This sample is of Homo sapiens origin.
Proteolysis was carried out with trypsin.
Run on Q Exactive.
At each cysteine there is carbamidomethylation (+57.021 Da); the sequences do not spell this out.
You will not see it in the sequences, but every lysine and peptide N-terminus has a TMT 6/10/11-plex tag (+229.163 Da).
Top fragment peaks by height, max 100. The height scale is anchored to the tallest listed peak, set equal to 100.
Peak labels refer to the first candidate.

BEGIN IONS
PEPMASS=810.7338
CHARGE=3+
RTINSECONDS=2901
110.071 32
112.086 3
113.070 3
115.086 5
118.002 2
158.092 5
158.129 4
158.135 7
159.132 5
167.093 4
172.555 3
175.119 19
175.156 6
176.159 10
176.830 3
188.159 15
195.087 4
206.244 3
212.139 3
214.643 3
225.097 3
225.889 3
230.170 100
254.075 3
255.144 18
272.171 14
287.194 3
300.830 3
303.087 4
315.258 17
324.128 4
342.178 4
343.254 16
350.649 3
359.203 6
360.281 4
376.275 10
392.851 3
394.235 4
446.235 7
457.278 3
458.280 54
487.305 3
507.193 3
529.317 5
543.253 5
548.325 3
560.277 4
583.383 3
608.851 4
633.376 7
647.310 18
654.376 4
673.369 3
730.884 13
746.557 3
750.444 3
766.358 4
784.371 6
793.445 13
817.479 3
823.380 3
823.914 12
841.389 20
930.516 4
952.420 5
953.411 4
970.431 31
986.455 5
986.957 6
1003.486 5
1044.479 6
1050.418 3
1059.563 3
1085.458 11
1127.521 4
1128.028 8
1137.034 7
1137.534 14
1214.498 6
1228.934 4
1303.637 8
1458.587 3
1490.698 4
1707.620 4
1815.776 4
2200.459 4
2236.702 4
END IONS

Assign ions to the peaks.
110.071: imm(H)
112.086: imm(R-NH3)
158.092: y1-NH3
167.093: int(GH-CO)
175.119: y1
195.087: int(GH)
225.097: int(HS)
230.170: tag ion
255.144: y2-NH3
272.171: y2
315.258: a1
324.128: int(EGH)
342.178: y3-NH3
343.254: b1
359.203: y3
446.235: y4
458.280: b2
487.305: b5^2
529.317: b3
543.253: y5-NH3
560.277: y5
608.851: b7^2
647.310: y6
673.369: b8^2
730.884: b9^2
766.358: y7-H2O
784.371: y7
823.380: y8-H2O
823.914: b11^2
841.389: y8
952.420: y9-H2O
953.411: y9-NH3
970.431: y9
986.957: y16^2
1044.479: y17^2
1085.458: y10
1214.498: y11

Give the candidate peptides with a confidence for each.
IDASKNEEDEGHSNSSPR [99%]

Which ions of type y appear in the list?
y1, y2, y3, y4, y5, y6, y7, y8, y9, y10, y11, y16 and y17.

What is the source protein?
Heterogeneous nuclear ribonucleoprotein D0 (HNRNPD, Q14103), residues 68 to 85.

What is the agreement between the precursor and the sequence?
The mass error is -1.2 ppm, as the calculated m/z is 810.7348.

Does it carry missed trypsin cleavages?
It contains 1, located after K5.